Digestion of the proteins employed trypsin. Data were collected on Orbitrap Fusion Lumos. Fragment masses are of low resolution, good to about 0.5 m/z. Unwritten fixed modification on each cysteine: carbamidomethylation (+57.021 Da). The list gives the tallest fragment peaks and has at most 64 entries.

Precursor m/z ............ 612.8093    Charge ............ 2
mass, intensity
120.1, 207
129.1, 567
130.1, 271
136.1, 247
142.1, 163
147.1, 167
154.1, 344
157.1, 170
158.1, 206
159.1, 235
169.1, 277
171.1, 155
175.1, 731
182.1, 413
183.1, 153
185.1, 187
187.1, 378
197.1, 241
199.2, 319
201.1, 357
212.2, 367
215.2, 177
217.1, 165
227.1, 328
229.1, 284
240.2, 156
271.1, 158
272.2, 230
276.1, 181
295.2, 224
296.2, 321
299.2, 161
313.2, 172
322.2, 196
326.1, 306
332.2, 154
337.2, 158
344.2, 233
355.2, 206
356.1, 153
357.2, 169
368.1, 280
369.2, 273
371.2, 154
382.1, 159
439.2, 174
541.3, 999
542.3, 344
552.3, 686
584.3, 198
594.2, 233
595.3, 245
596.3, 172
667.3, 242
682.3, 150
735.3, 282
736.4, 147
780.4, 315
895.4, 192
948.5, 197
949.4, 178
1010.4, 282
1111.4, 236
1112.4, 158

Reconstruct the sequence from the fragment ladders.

From precursor m/z 612.8093 and charge 2+, the neutral mass comes to 1223.604 Da.

y ladder, starting at 19.018 for water plus a proton, read from the C-terminus:
y1 175.1: +156.1 = R
y2 276.1: +101.0 = T
y3 439.2: +163.1 = Y
y4 552.3: +113.1 = L/I
y5 667.3: +115.0 = D
y6 780.4: +113.1 = L/I
y7 895.4: +115.0 = D
y8 1010.4: +115.0 = D
y9 1111.4: +101.0 = T
Intact peptide (MH+) less the final y ion: 113.2 = L/I

Answer: the peptide is ITDDLDIYTR, with calculated mass 1223.603 Da. Caveat: nothing in these steps tells L from I.

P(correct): 99%
Fragment annotation:
Imm-Y 136.1
y1-18 157.1
y1 175.1
a2 187.1
b2-18 197.1
b2 215.2
y2 276.1
y3 439.2
y4 552.3
y5 667.3
y6 780.4
y7 895.4
y8 1010.4
y9 1111.4
y9 iso1 1112.4